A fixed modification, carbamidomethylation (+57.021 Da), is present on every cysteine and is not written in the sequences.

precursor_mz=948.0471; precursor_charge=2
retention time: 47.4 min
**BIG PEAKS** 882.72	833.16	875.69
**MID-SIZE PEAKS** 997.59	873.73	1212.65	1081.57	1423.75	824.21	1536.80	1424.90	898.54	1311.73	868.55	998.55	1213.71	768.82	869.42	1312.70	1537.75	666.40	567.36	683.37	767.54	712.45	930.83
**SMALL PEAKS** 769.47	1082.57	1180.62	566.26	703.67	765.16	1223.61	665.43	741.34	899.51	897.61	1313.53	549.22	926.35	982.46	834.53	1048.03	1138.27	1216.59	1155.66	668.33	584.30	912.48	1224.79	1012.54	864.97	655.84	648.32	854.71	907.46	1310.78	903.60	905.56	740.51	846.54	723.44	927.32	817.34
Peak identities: 566.26 b6-H2O; 567.36 y5-H2O or b6-NH3; 584.30 b6; 665.43 b7-H2O; 666.40 b7-NH3; 683.37 b7; 712.45 a8; 723.44 b8-NH3; 740.51 b8; 833.16 b16^2; 868.55 b9; 882.72 b17^2; 898.54 y8; 899.51 y8 M+1; 997.59 b10; 998.55 b10 M+1; 1155.66 y10; 1212.65 y11; 1213.71 y11 M+1; 1223.61 b12; 1224.79 b12 M+1; 1310.78 b13; 1311.73 y12; 1312.70 y12 M+1; 1423.75 b14; 1424.90 b14 M+1; 1536.80 b15; 1537.75 b15 M+1
Candidate: VGNLTVVGKEPESILQVL (very high, 99%)
Mods: none
Chemical formula: C85H147N21O27
Precursor mass error: +1.1 ppm
Protein: Aspartate aminotransferase, cytoplasmic (GOT1, P17174)
Taxon: Homo sapiens
Neutral mass: 1894.080 Da
Order not shown by the fragments: V1-V6, P11-E12

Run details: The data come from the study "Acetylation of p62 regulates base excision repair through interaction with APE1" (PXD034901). The sample was prepared from Homo sapiens. Sample conditions: material: cells; genotype: Flag-p62 K264Q (acetylation-mimic) expression; treatment: pull-down bait Flag-p62-K264Q; extract: Flag-M2 affinity purification. The protease here was trypsin. For these measurements the instrument was LTQ Orbitrap Elite and fragmentation was done by CID. Fragments were measured at unit resolution, so match them within 0.5 m/z.